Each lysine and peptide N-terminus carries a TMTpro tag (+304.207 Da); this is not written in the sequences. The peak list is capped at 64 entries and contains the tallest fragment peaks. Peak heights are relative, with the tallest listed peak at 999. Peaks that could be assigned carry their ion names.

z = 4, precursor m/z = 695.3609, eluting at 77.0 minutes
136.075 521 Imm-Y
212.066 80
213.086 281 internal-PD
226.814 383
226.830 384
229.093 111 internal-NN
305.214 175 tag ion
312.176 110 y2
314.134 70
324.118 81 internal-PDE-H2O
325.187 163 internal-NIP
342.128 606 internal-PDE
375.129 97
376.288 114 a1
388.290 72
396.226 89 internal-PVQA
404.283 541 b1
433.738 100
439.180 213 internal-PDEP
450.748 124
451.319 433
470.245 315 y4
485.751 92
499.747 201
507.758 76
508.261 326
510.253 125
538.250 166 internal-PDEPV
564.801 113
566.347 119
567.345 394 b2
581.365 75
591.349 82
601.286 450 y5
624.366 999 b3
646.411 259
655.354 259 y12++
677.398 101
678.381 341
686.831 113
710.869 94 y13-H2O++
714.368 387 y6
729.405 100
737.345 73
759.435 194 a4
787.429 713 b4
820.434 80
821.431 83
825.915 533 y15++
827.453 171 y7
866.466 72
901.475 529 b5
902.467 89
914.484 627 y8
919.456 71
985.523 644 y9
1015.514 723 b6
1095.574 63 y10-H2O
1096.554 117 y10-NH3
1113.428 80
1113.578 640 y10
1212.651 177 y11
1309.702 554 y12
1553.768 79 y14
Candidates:
  VYGYNNIPDEPVQASLIMGTHR (prob. 99%)
PTMs: only the fixed ones; Chemical formula: C117[13C]7H193N31[15N]2O37S; Calculated mass: 2777.4131 Da; Precursor error: +0.5 ppm; Share of listed intensity explained: 73%; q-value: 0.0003

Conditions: Cleaved with trypsin. Which instrument? Orbitrap Fusion Lumos.